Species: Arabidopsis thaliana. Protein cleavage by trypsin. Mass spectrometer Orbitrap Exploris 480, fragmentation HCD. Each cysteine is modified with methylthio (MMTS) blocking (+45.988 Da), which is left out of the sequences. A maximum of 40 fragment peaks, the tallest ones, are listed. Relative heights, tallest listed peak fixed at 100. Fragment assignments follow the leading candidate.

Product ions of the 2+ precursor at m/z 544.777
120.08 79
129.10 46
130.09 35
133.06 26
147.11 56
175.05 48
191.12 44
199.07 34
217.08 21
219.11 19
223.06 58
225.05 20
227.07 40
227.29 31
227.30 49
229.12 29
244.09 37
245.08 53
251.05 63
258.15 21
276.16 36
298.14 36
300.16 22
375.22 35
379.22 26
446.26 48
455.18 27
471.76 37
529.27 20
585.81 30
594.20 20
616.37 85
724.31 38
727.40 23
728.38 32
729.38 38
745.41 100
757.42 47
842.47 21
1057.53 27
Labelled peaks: 745.41 = y7 | 616.37 = y6 | 147.11 = y1 | 245.08 = b2 | 446.26 = y4 | 129.10 = y1-H2O | 227.07 = b2-H2O | 276.16 = y2 | 130.09 = y1-NH3 | 375.22 = y3 | 728.38 = y7-NH3 | 455.18 = b4-H2O | 727.40 = y7-H2O | 300.16 = int VEA | 258.15 = y2-H2O | 217.08 = a2
Best hit: EDVEAVAVEK 99%
PTMs: none | Explained intensity: 44% | Backbone bonds with an ion: 7 of 9 | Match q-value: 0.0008 | Observed mass: 1087.539 Da